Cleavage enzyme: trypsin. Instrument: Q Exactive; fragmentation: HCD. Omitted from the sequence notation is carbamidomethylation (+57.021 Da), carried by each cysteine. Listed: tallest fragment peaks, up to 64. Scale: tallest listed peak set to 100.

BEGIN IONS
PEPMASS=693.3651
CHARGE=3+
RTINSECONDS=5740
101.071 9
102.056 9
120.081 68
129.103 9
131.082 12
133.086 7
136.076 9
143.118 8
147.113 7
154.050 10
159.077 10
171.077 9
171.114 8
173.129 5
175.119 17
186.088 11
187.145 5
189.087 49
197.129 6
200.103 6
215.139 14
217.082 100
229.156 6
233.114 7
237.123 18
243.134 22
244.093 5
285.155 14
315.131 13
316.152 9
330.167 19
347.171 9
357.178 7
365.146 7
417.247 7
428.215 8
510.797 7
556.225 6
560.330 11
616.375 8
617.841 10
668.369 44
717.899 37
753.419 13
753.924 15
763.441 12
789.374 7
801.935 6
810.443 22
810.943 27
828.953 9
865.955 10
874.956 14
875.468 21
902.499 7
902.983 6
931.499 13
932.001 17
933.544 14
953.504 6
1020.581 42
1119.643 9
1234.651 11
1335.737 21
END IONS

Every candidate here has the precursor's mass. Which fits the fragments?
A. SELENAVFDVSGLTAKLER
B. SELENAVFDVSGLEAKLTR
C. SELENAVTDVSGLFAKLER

C
b and y ions that find a matching peak: 12 for A, 10 for B and 19 for C.

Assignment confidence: secure
What each peak is: y1 +R 175.119, y3 +LE 417.247, y5 +AK 616.375, y6 +F 763.441, y8 +GL 933.544, y9 +S 1020.581, y9 2+ 510.797, y10 +V 1119.643, y10 2+ 560.330, y11 2+ +D 617.841, y12 +T 1335.737, y12 2+ 668.369, y13 2+ +V 717.899, y14 2+ +A 753.419, y15 2+ +N 810.443, y16 2+ +E 874.956, y17 2+ +L 931.499, b2 +SE 217.082, b3 +L 330.167, y15-NH3 2+ 801.935, y16-H2O 2+ 865.955, b5-NH3 556.225, a2 189.087, int(AV-CO) 143.118, int(AV) 171.114, int(NA) 186.088, int(EL-CO) 215.139, int(EL) 243.134, int(EN) 244.093, int(NAV) 285.155, int(ENA) 315.131, int(VTD) 316.152, int(LEN) 357.178, int(LENA) 428.215, imm(E) 102.056, imm(F) 120.081, y14 2+ 13C 753.924, y15 2+ 13C 810.943, y17 2+ 13C 932.001